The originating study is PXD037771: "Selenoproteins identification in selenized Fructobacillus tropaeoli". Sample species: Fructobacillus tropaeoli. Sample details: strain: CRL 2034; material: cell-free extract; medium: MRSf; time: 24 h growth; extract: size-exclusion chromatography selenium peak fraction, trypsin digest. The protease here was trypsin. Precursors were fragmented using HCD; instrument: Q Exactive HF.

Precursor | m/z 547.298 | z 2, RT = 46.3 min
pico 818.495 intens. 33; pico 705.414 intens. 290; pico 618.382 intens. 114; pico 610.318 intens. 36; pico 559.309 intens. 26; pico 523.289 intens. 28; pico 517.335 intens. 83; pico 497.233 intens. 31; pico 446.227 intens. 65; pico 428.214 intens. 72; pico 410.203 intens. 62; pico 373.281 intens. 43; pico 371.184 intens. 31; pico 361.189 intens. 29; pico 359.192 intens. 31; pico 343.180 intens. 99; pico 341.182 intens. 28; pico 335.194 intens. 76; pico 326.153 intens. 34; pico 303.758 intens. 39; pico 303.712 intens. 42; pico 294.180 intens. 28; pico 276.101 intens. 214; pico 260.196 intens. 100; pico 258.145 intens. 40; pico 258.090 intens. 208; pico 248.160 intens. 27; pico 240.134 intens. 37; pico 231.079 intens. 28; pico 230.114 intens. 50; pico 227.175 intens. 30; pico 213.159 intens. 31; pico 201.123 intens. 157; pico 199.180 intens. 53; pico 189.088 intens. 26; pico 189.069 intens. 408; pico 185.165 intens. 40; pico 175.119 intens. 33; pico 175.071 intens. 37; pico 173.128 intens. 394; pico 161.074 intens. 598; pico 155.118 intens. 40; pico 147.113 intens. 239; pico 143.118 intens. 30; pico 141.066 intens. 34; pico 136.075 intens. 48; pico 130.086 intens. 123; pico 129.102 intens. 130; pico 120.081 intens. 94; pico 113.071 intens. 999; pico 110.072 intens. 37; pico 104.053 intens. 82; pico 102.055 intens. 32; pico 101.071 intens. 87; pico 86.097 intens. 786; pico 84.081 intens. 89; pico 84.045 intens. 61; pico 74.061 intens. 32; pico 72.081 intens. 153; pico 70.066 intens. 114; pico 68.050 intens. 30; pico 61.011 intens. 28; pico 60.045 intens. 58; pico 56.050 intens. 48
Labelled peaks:
147.113  y1
260.196  y2
373.281  y3
517.335  y5
618.382  y6
705.414  y7
818.495  y8
189.069  b2
276.101  b3
129.102  y1-H2O
130.086  y1-NH3
258.090  b3-H2O
161.074  a2
173.128  internal-SL-CO
189.088  internal-ST
199.180  internal-LI-CO
201.123  internal-SL
227.175  internal-LI
240.134  internal-GSL-H2O
258.145  internal-GSL
359.192  internal-LSTG
60.045  imm(S)
74.061  imm(T)
84.081  imm(K-NH3)
86.097  imm(L/I)
104.053  imm(M)
Potential peptides:
1) GMSLSTGSLIK, very high, 99%
PTMs: none; Explained intensity: 61%; Backbone bonds with an ion: 8 of 10; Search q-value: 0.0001; Protein match: Cobalt ABC transporter permease CbiQ (FTRO_0050510, A0A3F3H9U4); Protein positions: 185-195; Measured neutral mass: 1092.581 Da